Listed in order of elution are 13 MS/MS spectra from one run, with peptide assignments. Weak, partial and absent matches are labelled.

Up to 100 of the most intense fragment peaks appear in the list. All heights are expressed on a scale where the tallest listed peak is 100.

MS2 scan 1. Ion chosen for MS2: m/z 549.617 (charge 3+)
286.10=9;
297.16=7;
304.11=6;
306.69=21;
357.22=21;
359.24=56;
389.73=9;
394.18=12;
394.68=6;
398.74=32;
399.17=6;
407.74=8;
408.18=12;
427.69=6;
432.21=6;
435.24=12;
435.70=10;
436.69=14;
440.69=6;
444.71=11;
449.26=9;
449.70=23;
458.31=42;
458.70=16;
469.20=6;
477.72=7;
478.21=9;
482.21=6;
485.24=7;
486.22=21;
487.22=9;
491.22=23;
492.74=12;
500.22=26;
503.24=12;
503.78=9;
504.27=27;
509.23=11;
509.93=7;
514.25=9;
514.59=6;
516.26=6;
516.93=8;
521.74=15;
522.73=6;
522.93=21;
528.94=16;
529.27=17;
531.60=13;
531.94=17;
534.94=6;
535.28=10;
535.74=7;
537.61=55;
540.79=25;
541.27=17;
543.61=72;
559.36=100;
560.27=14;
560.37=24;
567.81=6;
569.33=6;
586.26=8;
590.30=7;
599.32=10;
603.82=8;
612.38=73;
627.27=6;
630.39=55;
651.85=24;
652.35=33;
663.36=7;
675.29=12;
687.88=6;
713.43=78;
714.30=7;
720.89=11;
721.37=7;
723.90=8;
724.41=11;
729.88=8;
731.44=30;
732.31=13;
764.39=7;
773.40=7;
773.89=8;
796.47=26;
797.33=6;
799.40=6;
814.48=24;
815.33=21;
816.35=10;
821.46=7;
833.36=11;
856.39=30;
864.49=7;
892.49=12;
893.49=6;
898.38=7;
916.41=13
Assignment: TSDKAGDGTT[Dehydrated]TATVLAR 50%; or TSDKAGDGTTT[Dehydrated]ATVLAR 35%
Fragment annotation (first sequence): 286.10 is b3-H2O; 304.11 is b3; 306.69 is y6-H2O^2; 357.22 is y7-H2O^2; 359.24 is y3; 398.74 is y8-H2O^2; 407.74 is y8^2; 408.18 is b9-H2O^2; 432.21 is b4; 449.26 is y9-H2O^2; 449.70 is b10-H2O^2; 458.31 is y4; 458.70 is b10^2; 485.24 is b5-H2O; 486.22 is b5-NH3; 500.22 is b11-H2O^2; 503.24 is b5; 509.23 is b11^2; 535.28 is y11-H2O^2; 535.74 is b12-H2O^2; 543.61 is p-H2O^3; 559.36 is y5; 560.27 is b6; 586.26 is b13-H2O^2; 599.32 is y13-H2O^2; 612.38 is y6-H2O; 630.39 is y6; 663.36 is y14-H2O^2; 675.29 is b7; 713.43 is y7-H2O; 714.30 is b8-H2O; 720.89 is y15-H2O^2; 721.37 is y15-NH3^2; 729.88 is y15^2; 731.44 is y7; 732.31 is b8; 764.39 is y16-H2O^2; 773.40 is y16^2; 796.47 is y8-H2O; 814.48 is y8; 833.36 is b9; 898.38 is b10-H2O; 916.41 is b10

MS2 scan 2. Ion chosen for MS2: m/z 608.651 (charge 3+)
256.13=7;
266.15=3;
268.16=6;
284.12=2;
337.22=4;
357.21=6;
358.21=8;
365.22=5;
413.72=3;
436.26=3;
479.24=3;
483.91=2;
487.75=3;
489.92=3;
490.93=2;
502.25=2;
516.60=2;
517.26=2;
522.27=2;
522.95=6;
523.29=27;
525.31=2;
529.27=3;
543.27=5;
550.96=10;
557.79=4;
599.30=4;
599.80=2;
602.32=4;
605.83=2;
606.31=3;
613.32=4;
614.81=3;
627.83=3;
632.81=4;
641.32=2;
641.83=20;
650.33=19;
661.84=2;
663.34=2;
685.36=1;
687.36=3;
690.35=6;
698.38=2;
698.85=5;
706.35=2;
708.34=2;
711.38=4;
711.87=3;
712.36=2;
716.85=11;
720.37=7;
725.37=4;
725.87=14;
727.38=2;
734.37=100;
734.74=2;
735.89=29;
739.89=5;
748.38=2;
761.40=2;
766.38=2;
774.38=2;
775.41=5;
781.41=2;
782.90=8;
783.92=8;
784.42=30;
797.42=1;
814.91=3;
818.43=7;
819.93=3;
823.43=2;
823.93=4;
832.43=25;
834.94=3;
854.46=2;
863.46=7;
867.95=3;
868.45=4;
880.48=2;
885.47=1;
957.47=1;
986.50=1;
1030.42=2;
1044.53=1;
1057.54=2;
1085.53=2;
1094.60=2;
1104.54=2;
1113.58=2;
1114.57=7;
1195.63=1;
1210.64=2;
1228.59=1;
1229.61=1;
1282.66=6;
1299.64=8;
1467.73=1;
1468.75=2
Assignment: GQGPETTIVHHAAPAPVAA 90%
Molecular formula: C80H126N24O25
Explained intensity: 41%
Residues whose order the peaks leave open: G1-Q2, G3-A12
Fragment annotation: 266.15 is PAP internal; 268.16 is APV internal; 284.12 is GPE internal; 357.21 is y4; 365.22 is PAPV internal; 436.26 is PAPVA internal; 502.25 is b10-NH3^2; 525.31 is y6; 614.81 is b12^2; 641.32 is b13-H2O^2; 650.33 is b13^2; 698.85 is b14^2; 725.37 is b15-H2O^2; 725.87 is b15-NH3^2; 734.37 is b15^2; 766.38 is b8-H2O; 774.38 is b16-NH3^2; 782.90 is b16^2; 819.93 is y17^2; 823.43 is b17-H2O^2; 823.93 is b17-NH3^2; 832.43 is b17^2; 867.95 is b18^2; 868.45 is b18^2 isotope; 1299.64 is b13; 1467.73 is b15; 1468.75 is b15 isotope

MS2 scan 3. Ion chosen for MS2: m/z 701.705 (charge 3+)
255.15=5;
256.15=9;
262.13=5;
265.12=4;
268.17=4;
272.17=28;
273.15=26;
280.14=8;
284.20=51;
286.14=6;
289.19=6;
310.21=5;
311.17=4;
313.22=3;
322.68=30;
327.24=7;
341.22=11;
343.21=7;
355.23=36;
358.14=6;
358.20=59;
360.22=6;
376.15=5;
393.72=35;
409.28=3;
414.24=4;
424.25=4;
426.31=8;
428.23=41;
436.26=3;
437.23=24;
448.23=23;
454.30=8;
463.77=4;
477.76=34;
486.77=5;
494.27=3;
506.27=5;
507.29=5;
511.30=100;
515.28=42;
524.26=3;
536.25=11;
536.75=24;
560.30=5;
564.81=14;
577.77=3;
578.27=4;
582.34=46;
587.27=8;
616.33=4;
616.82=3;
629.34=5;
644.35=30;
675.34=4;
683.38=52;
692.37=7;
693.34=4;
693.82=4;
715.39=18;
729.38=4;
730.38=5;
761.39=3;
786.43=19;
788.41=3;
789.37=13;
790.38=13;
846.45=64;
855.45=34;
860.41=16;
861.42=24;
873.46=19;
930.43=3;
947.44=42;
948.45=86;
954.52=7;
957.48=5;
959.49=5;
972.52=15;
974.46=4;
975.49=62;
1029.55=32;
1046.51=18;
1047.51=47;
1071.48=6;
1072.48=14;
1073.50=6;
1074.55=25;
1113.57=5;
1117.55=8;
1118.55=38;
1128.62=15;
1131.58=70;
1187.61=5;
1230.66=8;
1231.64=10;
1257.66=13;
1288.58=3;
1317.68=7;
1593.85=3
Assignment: HAAPAPVAASVGVEYTAPAAPR 99%
Molecular formula: C94H147N27O28
Explained intensity: 64%
Residues whose order the peaks leave open: H1-A3, P4-A5, P21-R22
Fragment annotation: 255.15 is y2-NH3; 256.15 is y5^2; 262.13 is b3-H2O; 265.12 is YT internal; 268.17 is APV internal; 272.17 is y2; 273.15 is b6^2; 280.14 is b3; 286.14 is GVE internal; 311.17 is AAPA internal; 322.68 is b7^2; 343.21 is y3; 358.20 is b8^2; 393.72 is b9^2; 414.24 is y4; 428.23 is b10-H2O^2; 436.26 is PAPVA internal; 437.23 is b10^2; 448.23 is b5; 477.76 is b11-H2O^2; 486.77 is b11^2; 494.27 is y5-NH3; 506.27 is b12-H2O^2; 511.30 is y5; 515.28 is b12^2; 564.81 is b13^2; 582.34 is y6; 629.34 is b14^2; 644.35 is b7; 683.38 is y7; 715.39 is b8; 730.38 is y15^2; 761.39 is b16^2; 786.43 is b9; 846.45 is y8; 855.45 is b10-H2O; 873.46 is b10; 954.52 is b11-H2O; 957.48 is y9-H2O; 972.52 is b11; 975.49 is y9; 1029.55 is b12; 1074.55 is y10; 1113.57 is y11-H2O; 1128.62 is b13; 1131.58 is y11; 1230.66 is y12; 1257.66 is b14; 1317.68 is y13

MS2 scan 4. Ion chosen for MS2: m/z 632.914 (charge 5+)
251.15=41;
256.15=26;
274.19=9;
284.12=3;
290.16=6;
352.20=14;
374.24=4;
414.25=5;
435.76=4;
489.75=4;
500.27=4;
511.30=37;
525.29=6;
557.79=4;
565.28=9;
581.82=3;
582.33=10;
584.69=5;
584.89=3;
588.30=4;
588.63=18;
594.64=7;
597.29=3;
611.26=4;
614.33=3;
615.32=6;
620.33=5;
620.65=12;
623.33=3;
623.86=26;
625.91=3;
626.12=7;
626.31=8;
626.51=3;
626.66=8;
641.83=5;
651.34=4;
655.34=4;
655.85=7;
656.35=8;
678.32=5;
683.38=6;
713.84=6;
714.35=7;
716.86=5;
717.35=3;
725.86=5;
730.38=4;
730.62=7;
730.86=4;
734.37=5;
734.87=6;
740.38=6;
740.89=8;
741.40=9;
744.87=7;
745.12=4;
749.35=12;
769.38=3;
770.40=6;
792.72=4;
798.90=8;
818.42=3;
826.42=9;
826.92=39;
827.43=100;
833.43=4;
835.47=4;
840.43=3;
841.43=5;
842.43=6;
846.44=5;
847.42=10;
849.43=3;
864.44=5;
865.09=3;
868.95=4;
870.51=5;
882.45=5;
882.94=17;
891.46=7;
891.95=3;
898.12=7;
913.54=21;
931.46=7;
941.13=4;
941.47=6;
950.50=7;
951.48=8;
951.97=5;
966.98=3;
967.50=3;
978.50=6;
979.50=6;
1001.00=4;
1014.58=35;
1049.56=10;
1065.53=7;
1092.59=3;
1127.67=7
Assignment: GQGPETTIVHHAAPAPVAASVGVEYTAPAAPR plus a calcium ion in place of two protons (+37.947 Da), site not determined 90%
Fragment annotation: 256.15 is y5^2; 284.12 is GPE internal; 414.25 is y4; 511.30 is y5; 582.33 is y6; 641.83 is b13-NH3^2; 678.32 is y13^2; 683.38 is y7; 713.84 is y14^2; 714.35 is y22^3; 725.86 is b15-NH3^2; 734.37 is b15^2; 734.87 is b15^2 isotope; 749.35 is y15^2; 798.90 is y16^2; 846.44 is y8; 847.42 is y17^2; 864.44 is y26^3; 882.94 is y18^2; 898.12 is y27^3; 931.46 is y19^2; 941.13 is y28^3; 966.98 is y20^2

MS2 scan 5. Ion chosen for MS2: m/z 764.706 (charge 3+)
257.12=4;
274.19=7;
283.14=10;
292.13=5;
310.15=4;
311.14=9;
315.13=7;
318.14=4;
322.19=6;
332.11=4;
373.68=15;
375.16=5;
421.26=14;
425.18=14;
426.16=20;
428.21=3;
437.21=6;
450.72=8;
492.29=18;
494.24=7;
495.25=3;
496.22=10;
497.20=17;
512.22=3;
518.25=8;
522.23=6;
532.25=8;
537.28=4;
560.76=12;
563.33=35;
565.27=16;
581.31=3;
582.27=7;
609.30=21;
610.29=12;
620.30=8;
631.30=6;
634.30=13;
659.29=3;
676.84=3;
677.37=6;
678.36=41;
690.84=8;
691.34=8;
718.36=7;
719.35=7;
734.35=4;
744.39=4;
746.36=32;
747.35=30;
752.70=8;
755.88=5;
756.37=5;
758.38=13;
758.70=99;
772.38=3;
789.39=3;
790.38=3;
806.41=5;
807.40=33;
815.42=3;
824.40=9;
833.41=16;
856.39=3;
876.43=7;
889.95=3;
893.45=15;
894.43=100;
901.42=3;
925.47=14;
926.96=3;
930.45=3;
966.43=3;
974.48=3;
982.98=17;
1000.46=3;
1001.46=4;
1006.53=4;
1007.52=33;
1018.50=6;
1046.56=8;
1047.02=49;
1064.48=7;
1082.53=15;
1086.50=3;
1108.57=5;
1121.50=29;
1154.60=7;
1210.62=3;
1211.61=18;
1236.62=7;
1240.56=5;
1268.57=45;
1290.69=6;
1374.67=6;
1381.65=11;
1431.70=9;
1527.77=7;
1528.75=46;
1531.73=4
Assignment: QAGADAIHPGYGFLSEN[Deamidated]AAFVR 99%
Molecular formula: C103H150N28O32
Explained intensity: 80%
Residues whose order the peaks leave open: G12-F13, V21-R22
Fragment annotation: 257.12 is b3; 274.19 is y2; 310.15 is b4-H2O; 311.14 is b4-NH3; 315.13 is AGAD internal; 318.14 is PGY internal; 322.19 is AIH internal; 332.11 is SEN[Deamidated] internal; 373.68 is b8-H2O^2; 421.26 is y3; 425.18 is b5-H2O; 426.16 is b5-NH3; 437.21 is DAIH internal; 450.72 is b10-H2O^2; 492.29 is y4; 496.22 is b6-H2O; 497.20 is b6-NH3; 522.23 is PGYGF internal; 532.25 is b11-H2O^2; 560.76 is b12-H2O^2; 563.33 is y5; 609.30 is b7-H2O; 634.30 is b13-H2O^2; 678.36 is y6; 690.84 is b14-H2O^2; 691.34 is b14-H2O^2 isotope; 734.35 is b15-H2O^2; 746.36 is b8-H2O; 747.35 is b8-NH3; 756.37 is y14-NH3^2; 758.70 is p-H2O^3; 789.39 is y7-H2O; 790.38 is y7-NH3; 807.40 is y7; 824.40 is y15-H2O^2; 833.41 is y15^2; 856.39 is b17-H2O^2; 876.43 is y8-H2O; 889.95 is y16^2; 894.43 is y8; 901.42 is b10-NH3; 925.47 is y17^2; 974.48 is y18-NH3^2; 982.98 is y18^2; 1001.46 is b20-NH3^2; 1007.52 is y9; 1018.50 is y19^2; 1047.02 is y20^2; 1064.48 is b11-NH3; 1082.53 is y21^2; 1121.50 is b12-NH3; 1211.61 is y11; 1268.57 is b13-NH3; 1374.67 is y12; 1381.65 is b14-NH3; 1431.70 is y13; 1528.75 is y14

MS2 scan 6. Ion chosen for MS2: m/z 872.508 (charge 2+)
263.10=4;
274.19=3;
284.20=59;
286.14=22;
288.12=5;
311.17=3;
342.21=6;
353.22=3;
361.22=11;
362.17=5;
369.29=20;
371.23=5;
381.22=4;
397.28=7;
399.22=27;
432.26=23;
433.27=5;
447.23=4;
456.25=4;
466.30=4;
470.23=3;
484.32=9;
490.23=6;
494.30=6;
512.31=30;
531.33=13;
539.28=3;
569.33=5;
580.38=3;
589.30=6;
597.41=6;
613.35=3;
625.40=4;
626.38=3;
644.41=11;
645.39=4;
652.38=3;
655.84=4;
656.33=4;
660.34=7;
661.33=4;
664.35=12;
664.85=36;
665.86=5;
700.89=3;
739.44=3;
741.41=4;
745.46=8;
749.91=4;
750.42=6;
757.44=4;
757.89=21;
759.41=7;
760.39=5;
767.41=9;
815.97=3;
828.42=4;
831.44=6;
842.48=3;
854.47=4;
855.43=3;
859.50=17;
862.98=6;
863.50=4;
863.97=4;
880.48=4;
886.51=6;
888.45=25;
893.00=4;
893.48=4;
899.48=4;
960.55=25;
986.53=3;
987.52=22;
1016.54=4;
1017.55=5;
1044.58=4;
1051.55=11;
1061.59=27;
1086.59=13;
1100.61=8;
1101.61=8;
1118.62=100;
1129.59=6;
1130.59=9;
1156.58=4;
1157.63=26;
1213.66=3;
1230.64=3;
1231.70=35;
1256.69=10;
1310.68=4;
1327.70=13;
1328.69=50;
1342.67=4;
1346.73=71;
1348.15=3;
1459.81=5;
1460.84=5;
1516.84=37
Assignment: IIGIDLGTTNTLVASVR isolated at M+1 99%
Molecular formula: C76H135N21O25
Explained intensity: 56%
Residues whose order the peaks leave open: V16-R17
Fragment annotation: 274.19 is y2; 284.20 is b3; 286.14 is GID internal; 342.21 is IDL internal; 361.22 is y3; 369.29 is a4; 371.23 is LVAS internal; 397.28 is b4; 399.22 is IGID internal; 432.26 is y4; 484.32 is a5; 494.30 is b5-H2O; 512.31 is b5; 531.33 is y5; 625.40 is b6; 644.41 is y6; 745.46 is y7; 749.91 is y15-H2O^2; 750.42 is y15-NH3^2; 842.48 is y8-NH3; 859.50 is y8; 863.50 is p-NH3^2; 960.55 is y9; 1044.58 is y10-NH3; 1061.59 is y10; 1100.61 is y11-H2O; 1101.61 is y11-NH3; 1118.62 is y11; 1231.70 is y12; 1346.73 is y13; 1459.81 is y14; 1516.84 is y15

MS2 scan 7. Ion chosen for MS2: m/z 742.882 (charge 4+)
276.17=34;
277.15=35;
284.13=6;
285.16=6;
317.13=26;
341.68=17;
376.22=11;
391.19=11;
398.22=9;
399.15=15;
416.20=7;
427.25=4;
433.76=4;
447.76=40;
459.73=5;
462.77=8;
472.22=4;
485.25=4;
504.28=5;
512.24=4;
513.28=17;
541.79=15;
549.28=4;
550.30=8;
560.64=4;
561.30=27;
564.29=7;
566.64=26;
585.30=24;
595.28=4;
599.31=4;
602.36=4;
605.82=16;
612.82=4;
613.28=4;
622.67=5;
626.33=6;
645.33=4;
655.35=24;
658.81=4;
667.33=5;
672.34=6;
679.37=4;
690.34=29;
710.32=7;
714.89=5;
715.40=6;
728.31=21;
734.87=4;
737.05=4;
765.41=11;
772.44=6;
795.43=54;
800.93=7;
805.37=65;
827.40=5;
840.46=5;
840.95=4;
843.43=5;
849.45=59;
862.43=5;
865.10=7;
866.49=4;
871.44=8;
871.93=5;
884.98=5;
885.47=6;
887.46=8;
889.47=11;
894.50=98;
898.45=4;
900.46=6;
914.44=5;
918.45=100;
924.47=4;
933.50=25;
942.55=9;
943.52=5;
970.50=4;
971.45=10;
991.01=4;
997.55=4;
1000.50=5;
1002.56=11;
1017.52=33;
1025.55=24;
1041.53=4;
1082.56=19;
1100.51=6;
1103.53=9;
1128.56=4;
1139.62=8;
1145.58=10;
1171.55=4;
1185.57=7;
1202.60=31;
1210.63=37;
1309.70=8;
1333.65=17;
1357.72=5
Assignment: IYVPADDLTDPAPATAFAHLDATTVLNR 99%
Molecular formula: C133H206N34O43
Explained intensity: 24%
Residues whose order the peaks leave open: I1-Y2, P4-L8, F17-A18, D21-T23, T24-R28
Fragment annotation: 277.15 is b2; 284.13 is PAD internal; 376.22 is b3; 399.15 is PADD internal; 561.30 is y10-H2O^2; 566.64 is y16^3; 602.36 is y5; 622.67 is y18^3; 679.37 is y12^2; 714.89 is y13^2; 765.41 is y14^2; 800.93 is y15^2; 840.46 is y16-H2O^2; 840.95 is y16-NH3^2; 849.45 is y16^2; 865.10 is y25^3; 884.98 is y17^2; 885.47 is y17^2 isotope; 887.46 is b8; 889.47 is y8; 933.50 is y18^2; 970.50 is b9-H2O; 991.01 is y19^2; 1002.56 is y9; 1041.53 is y20^2; 1103.53 is b10; 1139.62 is y10; 1357.72 is y12

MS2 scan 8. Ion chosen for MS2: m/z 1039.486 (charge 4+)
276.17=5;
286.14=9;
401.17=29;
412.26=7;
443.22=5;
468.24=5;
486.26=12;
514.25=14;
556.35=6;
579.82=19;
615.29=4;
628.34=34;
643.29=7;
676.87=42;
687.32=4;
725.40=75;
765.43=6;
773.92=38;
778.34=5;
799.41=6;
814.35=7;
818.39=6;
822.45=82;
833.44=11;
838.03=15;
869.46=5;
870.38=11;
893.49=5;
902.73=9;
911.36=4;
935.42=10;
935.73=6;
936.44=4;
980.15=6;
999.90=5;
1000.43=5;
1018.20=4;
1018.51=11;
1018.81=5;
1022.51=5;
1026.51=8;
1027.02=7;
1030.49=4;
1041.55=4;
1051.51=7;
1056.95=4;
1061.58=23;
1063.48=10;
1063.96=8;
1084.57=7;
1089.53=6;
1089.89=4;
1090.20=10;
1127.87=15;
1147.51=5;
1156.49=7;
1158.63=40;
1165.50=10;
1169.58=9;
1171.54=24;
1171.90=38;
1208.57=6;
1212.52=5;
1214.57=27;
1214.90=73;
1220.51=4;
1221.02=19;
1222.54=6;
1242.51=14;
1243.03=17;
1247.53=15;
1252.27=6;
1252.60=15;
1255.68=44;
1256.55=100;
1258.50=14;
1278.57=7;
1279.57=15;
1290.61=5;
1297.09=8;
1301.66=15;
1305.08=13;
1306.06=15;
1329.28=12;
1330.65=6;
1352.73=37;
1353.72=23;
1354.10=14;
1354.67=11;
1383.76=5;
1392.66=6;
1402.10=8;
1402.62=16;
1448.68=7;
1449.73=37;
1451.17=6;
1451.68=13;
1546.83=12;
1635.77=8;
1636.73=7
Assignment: GLDDIEMDDVDMDRVVGLDGEEAPPPPPPPAQGITAFTR with a sodium ion in place of a proton (+21.982 Da) (unlocalised) 90%
Fragment annotation: 276.17 is y2; 286.14 is b3; 401.17 is b4; 486.26 is a5; 514.25 is b5; 579.82 is y11^2; 628.34 is y12^2; 643.29 is b6; 676.87 is y13^2; 725.40 is y14^2; 765.43 is y7; 773.92 is y15^2; 822.45 is y16^2; 893.49 is y8; 1026.51 is y20^2; 1061.58 is y10; 1089.53 is y31^3; 1127.87 is y32^3; 1156.49 is b21^2; 1158.63 is y11; 1171.54 is y33^3; 1214.57 is y34^3; 1214.90 is y34^3 isotope; 1221.02 is b22^2; 1247.53 is b23-H2O^2; 1252.27 is y35^3; 1252.60 is y35^3 isotope; 1255.68 is y12; 1256.55 is b23^2; 1290.61 is y36^3; 1352.73 is y13; 1402.10 is b26^2; 1546.83 is y15

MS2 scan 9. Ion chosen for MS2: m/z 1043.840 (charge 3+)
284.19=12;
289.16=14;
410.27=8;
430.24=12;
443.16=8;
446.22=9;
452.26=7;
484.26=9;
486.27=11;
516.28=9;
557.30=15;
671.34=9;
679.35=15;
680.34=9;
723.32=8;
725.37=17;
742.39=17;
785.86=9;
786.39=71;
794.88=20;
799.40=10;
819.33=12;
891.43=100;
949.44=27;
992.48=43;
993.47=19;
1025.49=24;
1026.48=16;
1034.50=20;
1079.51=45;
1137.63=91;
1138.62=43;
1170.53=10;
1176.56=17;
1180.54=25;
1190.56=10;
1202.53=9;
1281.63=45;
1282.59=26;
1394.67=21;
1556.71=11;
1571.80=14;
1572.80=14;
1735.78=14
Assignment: GLLAMANAGPGTN[Deamidated]GSQFFITTSTPDYLNNR 60%; or GLLAMANAGPGTNGSQFFITTSTPDYLNNR isolated at M+1 30%; or none of these 10%
Fragment annotation (first sequence): 284.19 is b3; 289.16 is y2; 446.22 is y7^2; 486.27 is b5; 516.28 is y4; 557.30 is b6; 671.34 is b7; 679.35 is y5; 725.37 is b8-NH3; 742.39 is b8; 799.40 is b9; 891.43 is y7; 992.48 is y8; 1079.51 is y9; 1180.54 is y10; 1281.63 is y11; 1394.67 is y12; 1735.78 is b18

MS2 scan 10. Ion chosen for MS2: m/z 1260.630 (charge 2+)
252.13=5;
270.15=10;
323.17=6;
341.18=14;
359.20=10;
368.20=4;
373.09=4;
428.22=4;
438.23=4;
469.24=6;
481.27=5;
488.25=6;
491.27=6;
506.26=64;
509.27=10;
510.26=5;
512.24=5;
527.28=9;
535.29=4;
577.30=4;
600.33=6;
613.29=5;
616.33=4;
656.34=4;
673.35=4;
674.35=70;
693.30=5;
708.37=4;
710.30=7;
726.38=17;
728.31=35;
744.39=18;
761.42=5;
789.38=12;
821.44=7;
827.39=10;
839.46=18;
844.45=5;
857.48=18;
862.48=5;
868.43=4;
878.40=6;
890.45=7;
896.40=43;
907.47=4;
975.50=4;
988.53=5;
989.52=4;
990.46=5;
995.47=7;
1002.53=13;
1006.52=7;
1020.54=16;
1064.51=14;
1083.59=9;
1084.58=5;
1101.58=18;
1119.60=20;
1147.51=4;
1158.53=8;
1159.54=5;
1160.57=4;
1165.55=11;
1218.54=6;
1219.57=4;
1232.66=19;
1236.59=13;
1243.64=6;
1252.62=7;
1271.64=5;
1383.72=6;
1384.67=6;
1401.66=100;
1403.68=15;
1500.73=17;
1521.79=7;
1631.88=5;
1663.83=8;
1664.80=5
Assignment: GSITSVQAIYVPADDLTDPAPATAF 90%
Molecular formula: C113H174N26O39
Explained intensity: 54%
Residues whose order the peaks leave open: G1-T4, S5-Q7, P12-T17, P21-F25
Fragment annotation: 252.13 is PAT-H2O internal; 270.15 is PAT internal; 341.18 is b4-H2O; 359.20 is b4; 428.22 is b5-H2O; 488.25 is y5-H2O; 506.26 is y5; 509.27 is PAPATA internal; 512.24 is PADDL internal; 527.28 is b6-H2O; 577.30 is y6; 656.34 is y7-H2O; 673.35 is b7; 674.35 is y7; 726.38 is b8-H2O; 744.39 is b8; 789.38 is y8; 839.46 is b9-H2O; 857.48 is b9; 1002.53 is b10-H2O; 1020.54 is b10; 1101.58 is b11-H2O; 1119.60 is b11; 1401.66 is y14; 1500.73 is y15

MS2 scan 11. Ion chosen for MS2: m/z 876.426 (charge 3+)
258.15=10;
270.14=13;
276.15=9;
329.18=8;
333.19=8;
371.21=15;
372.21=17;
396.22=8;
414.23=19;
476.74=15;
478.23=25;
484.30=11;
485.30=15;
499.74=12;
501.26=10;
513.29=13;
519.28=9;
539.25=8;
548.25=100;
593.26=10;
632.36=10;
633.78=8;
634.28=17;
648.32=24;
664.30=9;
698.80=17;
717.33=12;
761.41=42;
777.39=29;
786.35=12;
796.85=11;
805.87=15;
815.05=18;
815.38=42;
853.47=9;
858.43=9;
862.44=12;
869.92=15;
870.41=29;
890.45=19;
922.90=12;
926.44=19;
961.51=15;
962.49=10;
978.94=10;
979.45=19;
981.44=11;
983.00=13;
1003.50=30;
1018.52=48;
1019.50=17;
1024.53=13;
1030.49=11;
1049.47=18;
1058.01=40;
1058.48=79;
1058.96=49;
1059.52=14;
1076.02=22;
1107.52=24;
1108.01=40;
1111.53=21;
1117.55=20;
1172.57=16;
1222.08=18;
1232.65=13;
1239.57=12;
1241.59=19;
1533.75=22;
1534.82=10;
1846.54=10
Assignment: AITQVGTISANGDETIGAIIADAMEK, carrying a potassium ion in place of a proton (+37.956 Da) at an undetermined site 90%
Fragment annotation: 258.15 is y2-H2O; 276.15 is y2; 329.18 is TQV internal; 396.22 is b4-H2O; 414.23 is b4; 478.23 is y4; 485.30 is a5; 501.26 is y10-NH3^2; 513.29 is b5; 593.26 is y5; 664.30 is y6; 777.39 is y7; 786.35 is y15^2; 815.05 is y24^3; 853.47 is b9-H2O; 870.41 is p-H2O^3; 890.45 is y8; 961.51 is y9; 978.94 is y19^2; 1018.52 is y10; 1049.47 is y21-NH3^2; 1058.01 is y21^2; 1107.52 is y22^2; 1222.08 is y24^2; 1232.65 is y12

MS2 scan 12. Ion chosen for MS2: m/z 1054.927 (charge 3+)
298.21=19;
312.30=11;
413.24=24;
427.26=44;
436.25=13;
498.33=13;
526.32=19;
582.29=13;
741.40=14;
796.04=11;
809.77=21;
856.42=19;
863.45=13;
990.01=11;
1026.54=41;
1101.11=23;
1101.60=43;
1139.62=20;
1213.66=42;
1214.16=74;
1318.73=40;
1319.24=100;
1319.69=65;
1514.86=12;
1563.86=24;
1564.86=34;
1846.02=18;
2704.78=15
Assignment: ALLEVPLPQPASTPALPEVVLGIDLGTSHAR isolated at M+1 90%
Molecular formula: C143H237N37O43
Explained intensity: 73%
Residues whose order the peaks leave open: A1-L3, P6-L7, P8-Q9, P10-L16, P17-V20, G22-I23, L25-R31
Fragment annotation: 298.21 is b3; 427.26 is b4; 498.33 is a5; 526.32 is b5; 582.29 is PQPAST internal; 741.40 is y7; 856.42 is y8; 1026.54 is y10; 1101.11 is y22^2; 1101.60 is y22^2 isotope; 1139.62 is y11; 1213.66 is y24^2; 1214.16 is y24^2 isotope; 1318.73 is y26^2; 1319.24 is y26^2 isotope; 1563.86 is y15; 1564.86 is y15 isotope

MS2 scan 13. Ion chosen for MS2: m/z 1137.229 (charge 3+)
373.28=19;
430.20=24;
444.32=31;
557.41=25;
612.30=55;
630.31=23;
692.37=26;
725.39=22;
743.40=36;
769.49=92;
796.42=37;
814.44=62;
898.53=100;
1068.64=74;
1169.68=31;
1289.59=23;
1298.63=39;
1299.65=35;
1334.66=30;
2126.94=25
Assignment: N[Deamidated]SQVTVLAPTGTIGFMMDC[Carbamidomethyl]DTTGIEPDIALIK 85%; or none of these 15%
Molecular formula: C147H241N35O51S3
Explained intensity: 83%
Residues whose order the peaks leave open: N1-V4, T5-V6, P9-T21, G23-I24, P26-D27, L30-K32
Fragment annotation: 373.28 is y3; 430.20 is b4; 444.32 is y4; 557.41 is y5; 612.30 is b6-H2O; 630.31 is b6; 725.39 is b7-H2O; 743.40 is b7; 769.49 is y7; 796.42 is b8-H2O; 814.44 is b8; 898.53 is y8; 1068.64 is y10; 1169.68 is y11; 1298.63 is y24^2

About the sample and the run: Sample from Myxococcus xanthus DK 1622. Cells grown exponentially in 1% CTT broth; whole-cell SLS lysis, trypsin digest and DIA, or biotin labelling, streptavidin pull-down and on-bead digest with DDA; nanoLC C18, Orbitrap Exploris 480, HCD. Sample conditions: strain: DK1622 background; material: cells. Protease used: trypsin. Mass spectrometer: Orbitrap Exploris 480. Fragmentation method: HCD.